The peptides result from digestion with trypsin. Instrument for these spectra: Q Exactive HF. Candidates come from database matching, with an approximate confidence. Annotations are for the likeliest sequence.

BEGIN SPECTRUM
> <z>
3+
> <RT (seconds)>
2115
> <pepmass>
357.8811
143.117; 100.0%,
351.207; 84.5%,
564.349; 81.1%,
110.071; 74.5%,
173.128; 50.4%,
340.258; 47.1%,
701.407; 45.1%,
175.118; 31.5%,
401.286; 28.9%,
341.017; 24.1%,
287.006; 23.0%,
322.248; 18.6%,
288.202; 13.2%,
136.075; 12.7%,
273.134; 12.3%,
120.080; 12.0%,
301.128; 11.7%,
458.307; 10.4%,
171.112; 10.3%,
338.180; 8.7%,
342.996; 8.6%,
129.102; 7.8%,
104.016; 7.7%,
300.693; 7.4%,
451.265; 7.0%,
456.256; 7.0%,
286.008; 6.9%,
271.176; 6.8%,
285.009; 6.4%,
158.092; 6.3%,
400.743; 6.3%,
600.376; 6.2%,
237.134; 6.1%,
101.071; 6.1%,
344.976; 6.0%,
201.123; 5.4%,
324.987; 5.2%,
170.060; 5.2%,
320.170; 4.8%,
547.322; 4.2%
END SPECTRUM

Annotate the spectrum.
y1: 175.118
y2: 288.202
y3: 401.286
y4: 564.349
y5: 701.407
y5++: 351.207
y6++: 400.743
y7++: 451.265
b2: 171.112
y1-NH3: 158.092
y2-NH3: 271.176
y4-NH3: 547.322
a2: 143.117
internal-TV-CO: 173.128
internal-TV: 201.123
internal-VH: 237.134
internal-HY-CO: 273.134
internal-HY: 301.128
internal-TVH-H2O: 320.170
internal-TVH: 338.180
immonium H: 110.071
immonium Y: 136.075

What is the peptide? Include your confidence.
1. GLTVHYLLR (0.99)